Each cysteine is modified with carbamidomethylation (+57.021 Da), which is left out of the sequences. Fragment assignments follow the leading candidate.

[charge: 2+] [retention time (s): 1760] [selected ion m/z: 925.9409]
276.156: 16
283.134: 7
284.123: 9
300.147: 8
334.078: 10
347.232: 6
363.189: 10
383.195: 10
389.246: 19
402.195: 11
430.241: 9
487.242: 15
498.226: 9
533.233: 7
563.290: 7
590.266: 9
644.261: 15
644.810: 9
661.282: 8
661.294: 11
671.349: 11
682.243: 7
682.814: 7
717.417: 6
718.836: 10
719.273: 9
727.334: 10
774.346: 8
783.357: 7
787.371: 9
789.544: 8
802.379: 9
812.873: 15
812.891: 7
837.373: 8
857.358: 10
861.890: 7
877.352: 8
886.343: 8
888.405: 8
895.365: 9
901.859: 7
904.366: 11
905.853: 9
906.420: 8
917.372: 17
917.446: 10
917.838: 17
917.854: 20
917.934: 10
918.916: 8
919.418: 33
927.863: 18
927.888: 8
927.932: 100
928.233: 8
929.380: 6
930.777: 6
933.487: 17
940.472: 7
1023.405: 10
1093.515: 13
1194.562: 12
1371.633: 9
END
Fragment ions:
* 276.156 = y(2)
* 363.189 = y(3)
* 917.446 = y(9)
* 861.890 = y(16)²⁺
* 787.371 = b(7)
* 644.810 = b(12)²⁺
* 661.294 = y(6)-NH3
Sequence: KLGDNCVFAPADVTSEK
ID confidence: probable, 90%
Elemental formula: C79H127N21O28S
Calculated mass: 1849.8880 Da
Mass error: -11.2 ppm
Explained intensity: 10%
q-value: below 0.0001
Measured neutral mass: 1849.867 Da

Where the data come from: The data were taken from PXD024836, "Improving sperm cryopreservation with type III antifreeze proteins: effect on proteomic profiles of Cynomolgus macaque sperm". Sample conditions: organism: Macaca fascicularis; material: sperm. Proteins were cut into peptides with trypsin. What were the spectra measured on? timsTOF Pro.